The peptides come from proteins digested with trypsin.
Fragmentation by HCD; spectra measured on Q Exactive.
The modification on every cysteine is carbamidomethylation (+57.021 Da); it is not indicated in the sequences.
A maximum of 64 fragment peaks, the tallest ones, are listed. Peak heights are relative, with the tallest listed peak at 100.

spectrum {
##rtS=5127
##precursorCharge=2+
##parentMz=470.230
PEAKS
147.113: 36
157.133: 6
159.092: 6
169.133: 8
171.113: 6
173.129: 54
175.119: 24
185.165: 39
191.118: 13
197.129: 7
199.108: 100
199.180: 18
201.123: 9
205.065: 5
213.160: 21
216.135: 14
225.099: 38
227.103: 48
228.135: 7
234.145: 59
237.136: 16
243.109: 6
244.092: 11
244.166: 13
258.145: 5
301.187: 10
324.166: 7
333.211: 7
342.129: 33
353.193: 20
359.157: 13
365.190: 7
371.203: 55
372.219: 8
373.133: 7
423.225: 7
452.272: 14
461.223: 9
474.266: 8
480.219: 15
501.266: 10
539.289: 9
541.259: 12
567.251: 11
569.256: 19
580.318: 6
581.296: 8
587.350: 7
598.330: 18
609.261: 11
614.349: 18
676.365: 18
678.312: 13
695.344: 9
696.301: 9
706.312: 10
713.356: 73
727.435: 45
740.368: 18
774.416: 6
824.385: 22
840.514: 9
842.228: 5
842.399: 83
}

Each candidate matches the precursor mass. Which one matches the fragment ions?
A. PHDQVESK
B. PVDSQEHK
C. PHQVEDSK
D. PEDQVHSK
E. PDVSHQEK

D.

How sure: 0.99
Fragment matches: 147.113 -> y1 +K | 234.145 -> y2 +S | 371.203 -> y3 +H | 598.330 -> y5 +QV | 713.356 -> y6 +D | 842.399 -> y7 +E | 227.103 -> b2 +PE | 342.129 -> b3 +D | 569.256 -> b5 +QV | 706.312 -> b6 +H | 216.135 -> y2-H2O | 353.193 -> y3-H2O | 580.318 -> y5-H2O | 695.344 -> y6-H2O | 824.385 -> y7-H2O | 199.108 -> a2 | 541.259 -> a5 | 461.223 -> precursor-H2O 2+ | 225.099 -> internal HS | 228.135 -> internal QV | 237.136 -> internal VH | 244.092 -> internal DQ | 324.166 -> internal VHS | 365.190 -> internal QVH | 373.133 -> internal EDQ | 480.219 -> internal DQVH